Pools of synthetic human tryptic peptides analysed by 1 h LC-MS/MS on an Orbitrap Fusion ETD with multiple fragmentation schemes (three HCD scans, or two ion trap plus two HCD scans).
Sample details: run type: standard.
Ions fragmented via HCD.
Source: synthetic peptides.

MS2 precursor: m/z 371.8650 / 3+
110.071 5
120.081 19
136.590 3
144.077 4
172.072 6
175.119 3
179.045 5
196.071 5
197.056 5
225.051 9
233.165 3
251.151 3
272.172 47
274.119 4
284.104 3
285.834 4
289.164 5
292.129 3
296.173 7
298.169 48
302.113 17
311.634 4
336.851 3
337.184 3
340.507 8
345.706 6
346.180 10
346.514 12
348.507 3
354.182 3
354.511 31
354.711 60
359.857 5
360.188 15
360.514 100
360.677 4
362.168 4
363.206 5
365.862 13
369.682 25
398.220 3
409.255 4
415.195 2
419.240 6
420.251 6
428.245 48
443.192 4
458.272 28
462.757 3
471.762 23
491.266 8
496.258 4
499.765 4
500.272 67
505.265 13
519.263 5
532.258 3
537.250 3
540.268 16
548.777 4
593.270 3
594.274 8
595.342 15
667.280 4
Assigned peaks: 110.071: immonium H, 120.081: immonium F, 136.590: y2^2+, 144.077: a2, 172.072: b2, 175.119: y1, 251.151: int IH, 272.172: y2, 274.119: int GSF-H2O, 285.834: y7^3+, 289.164: y5-H2O^2+, 292.129: int GSF, 298.169: y5^2+, 345.706: y6-H2O^2+, 354.711: y6^2+, 365.862: precursor-H2O^3+, 398.220: int FIH, 419.240: y7-H2O^2+, 428.245: y7^2+, 458.272: y4, 462.757: y8-H2O^2+, 471.762: y8^2+, 491.266: y9-H2O^2+, 500.272: y9^2+
Hits: {"NGSFIHSVPR": "99%"}
Modifications: none
Elemental formula: C49H76N16O14
Calculated monoisotopic mass: 1112.5727 Da
Mass error: +0.4 ppm
Measured neutral mass: 1112.573 Da